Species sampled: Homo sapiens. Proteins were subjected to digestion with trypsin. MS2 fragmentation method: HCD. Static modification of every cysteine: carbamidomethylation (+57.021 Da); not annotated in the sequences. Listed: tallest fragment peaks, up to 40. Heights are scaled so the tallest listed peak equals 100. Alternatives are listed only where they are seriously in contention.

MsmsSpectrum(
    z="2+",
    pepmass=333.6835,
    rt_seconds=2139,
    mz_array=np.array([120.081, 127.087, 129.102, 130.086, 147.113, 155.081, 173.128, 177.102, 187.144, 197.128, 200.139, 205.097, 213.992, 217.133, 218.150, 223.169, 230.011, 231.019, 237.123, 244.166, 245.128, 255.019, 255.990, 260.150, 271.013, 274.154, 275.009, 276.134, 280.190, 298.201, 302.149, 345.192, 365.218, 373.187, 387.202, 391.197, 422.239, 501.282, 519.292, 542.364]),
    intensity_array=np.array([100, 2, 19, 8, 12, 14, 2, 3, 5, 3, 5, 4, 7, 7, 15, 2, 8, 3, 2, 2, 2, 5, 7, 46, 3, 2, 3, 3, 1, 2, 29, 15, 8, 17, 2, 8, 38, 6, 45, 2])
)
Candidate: FPGFAK (prob. 98%)
Chemical formula: C34H47N7O7 | Source protein: Sorting nexin-9 (SNX9, Q9Y5X1) | Residues: 208-213 | Taxon: Homo sapiens
Interpreted peaks:
ion	m/z
imm(F)	120.081
internal PG-CO	127.087
y1-H2O	129.102
y1-NH3	130.086
y1	147.113
internal PG	155.081
internal GF-CO	177.102
y2-H2O	200.139
internal GF	205.097
a2	217.133
y2	218.150
b2	245.128
y5²⁺	260.150
a3	274.154
internal GFA	276.134
b3	302.149
y3	365.218
internal PGFA	373.187
y4	422.239
y5	519.292